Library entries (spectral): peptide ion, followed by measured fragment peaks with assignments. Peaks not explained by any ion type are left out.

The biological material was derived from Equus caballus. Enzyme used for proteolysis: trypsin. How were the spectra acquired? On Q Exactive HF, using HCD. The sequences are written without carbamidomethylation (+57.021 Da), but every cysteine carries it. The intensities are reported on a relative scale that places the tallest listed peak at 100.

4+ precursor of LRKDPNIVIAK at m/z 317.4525
129.102 66 y(1)-18
130.086 61 y(1)-17
147.113 93 y(1)
157.133 15 int. IA-28
185.128 10 int. IA
200.139 20 y(2)-18
201.123 9 y(2)-17
212.103 24 int. PN
218.150 100 y(2)
253.166 14 b(2)-17
257.161 11 b(4)(2+)
270.193 11 b(2)
305.691 9 b(5)(2+)
331.234 77 y(3)
354.195 71 b(6)-17(2+)
362.708 77 b(6)(2+)
410.737 38 b(7)-17(2+)
419.250 23 b(7)(2+)
430.302 10 y(4)
495.304 9 b(4)-18
513.314 49 b(4)
707.381 11 b(6)-17
724.409 44 b(6)
Confidence in the match: 0.99

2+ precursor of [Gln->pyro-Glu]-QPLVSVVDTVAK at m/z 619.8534
101.071 25 Q immonium
129.102 70 y(1)-18
147.112 34 y(1)
181.098 19 a(2)
200.140 24 y(2)-18
201.124 39 y(2)-17
218.150 21 y(2)
294.181 40 a(3)
418.264 27 y(4)
533.294 35 y(5)
632.357 37 y(6)
731.429 34 y(7)
818.462 100 y(8)
Confidence in the match: 0.99